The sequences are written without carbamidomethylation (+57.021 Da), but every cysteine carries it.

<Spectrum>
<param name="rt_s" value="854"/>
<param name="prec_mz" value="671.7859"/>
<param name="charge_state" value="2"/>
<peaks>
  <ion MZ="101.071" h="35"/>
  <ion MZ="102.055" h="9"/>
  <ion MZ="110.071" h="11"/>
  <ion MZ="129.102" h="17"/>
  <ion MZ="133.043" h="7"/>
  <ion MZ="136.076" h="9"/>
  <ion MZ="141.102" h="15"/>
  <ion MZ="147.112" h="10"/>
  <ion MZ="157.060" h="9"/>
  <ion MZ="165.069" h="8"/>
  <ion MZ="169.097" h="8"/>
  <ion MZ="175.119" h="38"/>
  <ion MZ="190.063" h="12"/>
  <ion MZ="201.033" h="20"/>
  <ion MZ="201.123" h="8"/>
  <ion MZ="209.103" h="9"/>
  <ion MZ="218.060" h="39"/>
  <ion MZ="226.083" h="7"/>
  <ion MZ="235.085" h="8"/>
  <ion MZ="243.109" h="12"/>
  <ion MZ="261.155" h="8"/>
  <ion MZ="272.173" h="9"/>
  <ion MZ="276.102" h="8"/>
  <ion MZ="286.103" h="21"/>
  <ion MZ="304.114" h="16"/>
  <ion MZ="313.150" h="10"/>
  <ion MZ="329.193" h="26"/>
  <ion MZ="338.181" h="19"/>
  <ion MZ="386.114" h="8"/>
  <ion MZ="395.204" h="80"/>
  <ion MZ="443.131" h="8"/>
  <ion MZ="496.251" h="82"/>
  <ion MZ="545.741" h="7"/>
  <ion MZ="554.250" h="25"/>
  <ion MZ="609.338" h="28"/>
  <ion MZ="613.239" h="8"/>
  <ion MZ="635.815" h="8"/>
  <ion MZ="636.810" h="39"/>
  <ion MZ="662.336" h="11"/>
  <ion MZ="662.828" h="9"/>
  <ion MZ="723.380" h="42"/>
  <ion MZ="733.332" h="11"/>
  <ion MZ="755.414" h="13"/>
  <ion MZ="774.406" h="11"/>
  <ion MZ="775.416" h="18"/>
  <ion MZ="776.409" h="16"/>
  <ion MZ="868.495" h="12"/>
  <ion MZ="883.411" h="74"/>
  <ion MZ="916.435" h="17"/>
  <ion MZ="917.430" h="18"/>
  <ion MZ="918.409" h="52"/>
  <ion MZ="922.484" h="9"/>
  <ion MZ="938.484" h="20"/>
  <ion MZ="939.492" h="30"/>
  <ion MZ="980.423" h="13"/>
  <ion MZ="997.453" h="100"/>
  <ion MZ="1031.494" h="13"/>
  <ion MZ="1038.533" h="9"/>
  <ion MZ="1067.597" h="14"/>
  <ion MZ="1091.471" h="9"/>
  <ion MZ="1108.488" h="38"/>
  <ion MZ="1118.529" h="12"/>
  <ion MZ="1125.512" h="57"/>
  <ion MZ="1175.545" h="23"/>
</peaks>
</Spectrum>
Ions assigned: Q immonium (101.071) | C(cam) immonium (133.043) | Y immonium (136.076) | y1 (175.119) | a2 (190.063) | b2 (218.060) | internal-QN (243.109) | y2 (338.181) | y3 (395.204) | b4-NH3 (443.131) | y4 (496.251) | y9-H2O(2+) (554.250) | y5 (609.338) | y6 (723.380) | y7 (883.411) | y8-NH3 (980.423) | y8 (997.453) | y9-NH3 (1108.488) | y9 (1125.512)
ID: GCQNCNLTGYR [99%]
Mods: only the fixed ones; Calculated mass: 1341.5554 Da; Matched intensity: 53%; Cleavages seen: 9 of 10; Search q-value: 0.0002; Neutral mass: 1341.557 Da

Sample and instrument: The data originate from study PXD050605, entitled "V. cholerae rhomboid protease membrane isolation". This sample is of Vibrio cholerae O1 biovar El Tor str. N16961 origin. The proteins underwent trypsin digestion. For these measurements the instrument was Orbitrap Fusion Lumos.